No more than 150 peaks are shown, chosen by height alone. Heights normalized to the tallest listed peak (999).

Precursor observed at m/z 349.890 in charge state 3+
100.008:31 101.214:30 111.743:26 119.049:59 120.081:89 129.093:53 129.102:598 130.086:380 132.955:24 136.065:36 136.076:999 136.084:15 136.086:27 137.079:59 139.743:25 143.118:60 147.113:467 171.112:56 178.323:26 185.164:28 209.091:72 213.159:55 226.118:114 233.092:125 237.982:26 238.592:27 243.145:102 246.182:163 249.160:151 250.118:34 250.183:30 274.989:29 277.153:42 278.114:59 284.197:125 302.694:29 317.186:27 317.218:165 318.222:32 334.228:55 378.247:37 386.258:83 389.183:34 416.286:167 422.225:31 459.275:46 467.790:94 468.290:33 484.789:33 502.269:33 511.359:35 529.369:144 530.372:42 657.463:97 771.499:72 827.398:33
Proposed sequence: IYNKLVAVK
Confidence in the match: very strong
Not ruled out: n/a
Modifications: none
Elemental formula: C50H86N12O12
Theoretical neutral mass: 1046.6488 Da
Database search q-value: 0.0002
Precursor neutral mass: 1046.648 Da
Residues the ladder does not order: none
Fragment annotation:
129.102,y1-18
130.086,y1-17
136.076,Y immonium
137.079,Y immonium iso1
143.118,VA-28 internal
147.113,y1
171.112,VA internal
185.164,LV-28 internal
213.159,LV internal
243.145,NK internal
246.182,y2
249.160,a2
250.118,YN-28 internal
277.153,b2
278.114,YN internal
284.197,LVA internal
317.218,y3
318.222,y3 iso1
386.258,y7^2+
416.286,y4
459.275,y8-17^2+
467.790,y8^2+
468.290,y8^2+ iso1
502.269,b4-17
529.369,y5
530.372,y5 iso1
657.463,y6
771.499,y7

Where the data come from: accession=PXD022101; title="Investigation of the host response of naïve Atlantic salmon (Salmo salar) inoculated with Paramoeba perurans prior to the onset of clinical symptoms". Sample organism: Salmo salar. Sample details: material: blood serum. Peptides were generated by digestion with trypsin. Acquisition: HCD on Q Exactive.